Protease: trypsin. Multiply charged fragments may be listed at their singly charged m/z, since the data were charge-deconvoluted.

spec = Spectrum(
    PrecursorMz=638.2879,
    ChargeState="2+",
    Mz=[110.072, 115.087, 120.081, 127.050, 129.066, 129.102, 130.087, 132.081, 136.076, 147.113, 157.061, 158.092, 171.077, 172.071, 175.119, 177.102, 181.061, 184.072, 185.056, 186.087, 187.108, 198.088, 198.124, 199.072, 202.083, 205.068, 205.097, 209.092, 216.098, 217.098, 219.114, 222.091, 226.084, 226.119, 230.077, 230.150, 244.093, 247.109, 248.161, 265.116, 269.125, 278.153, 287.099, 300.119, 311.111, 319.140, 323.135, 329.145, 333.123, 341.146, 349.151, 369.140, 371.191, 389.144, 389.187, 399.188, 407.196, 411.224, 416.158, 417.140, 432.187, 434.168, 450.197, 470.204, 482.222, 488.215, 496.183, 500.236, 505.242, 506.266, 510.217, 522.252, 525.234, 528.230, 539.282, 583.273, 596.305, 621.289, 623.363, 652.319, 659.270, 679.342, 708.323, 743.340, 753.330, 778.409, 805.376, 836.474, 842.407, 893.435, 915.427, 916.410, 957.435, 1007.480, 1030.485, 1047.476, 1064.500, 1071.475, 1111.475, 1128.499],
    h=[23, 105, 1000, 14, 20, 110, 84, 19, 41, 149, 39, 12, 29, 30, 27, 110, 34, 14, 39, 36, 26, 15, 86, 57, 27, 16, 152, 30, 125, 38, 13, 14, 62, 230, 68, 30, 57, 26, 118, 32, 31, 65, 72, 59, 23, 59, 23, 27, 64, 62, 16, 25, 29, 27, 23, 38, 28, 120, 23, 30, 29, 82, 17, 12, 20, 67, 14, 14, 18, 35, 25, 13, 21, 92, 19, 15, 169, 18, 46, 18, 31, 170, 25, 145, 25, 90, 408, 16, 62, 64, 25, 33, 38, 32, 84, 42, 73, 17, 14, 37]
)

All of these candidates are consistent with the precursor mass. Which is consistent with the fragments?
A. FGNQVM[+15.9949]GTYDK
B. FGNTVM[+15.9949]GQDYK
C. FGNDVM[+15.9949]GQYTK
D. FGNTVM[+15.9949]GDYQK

Which one? C, FGNDVM[+15.9949]GQYTK. Matched b and y ion counts: 7 for A, 6 for B, 13 for C and 6 for D.

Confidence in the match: near certain, 99%
Matched peaks:
147.113  y1
248.161  y2
411.224  y3
539.282  y4
596.305  y5
743.340  y6
842.407  y7
957.435  y8
1071.475  y9
1128.499  y10
205.097  b2
319.140  b3
434.168  b4
129.102  y1-H2O
130.087  y1-NH3
230.150  y2-H2O
522.252  y4-NH3
679.342  y6-CH4SO
778.409  y7-CH4SO
893.435  y8-CH4SO
1007.480  y9-CH4SO
1064.500  y10-CH4SO
1111.475  y10-NH3
416.158  b4-H2O
417.140  b4-NH3
177.102  a2
158.092  int GQ-CO
172.071  int GN
186.087  int GQ
202.083  int ND-CO
230.077  int ND
247.109  int VM[+15.9949]
265.116  int YT
287.099  int GND
329.145  int NDV
333.123  int M[+15.9949]GQ
349.151  int GQY
450.197  int GQYT
496.183  int M[+15.9949]GQY
120.081  imm(F)
136.076  imm(Y)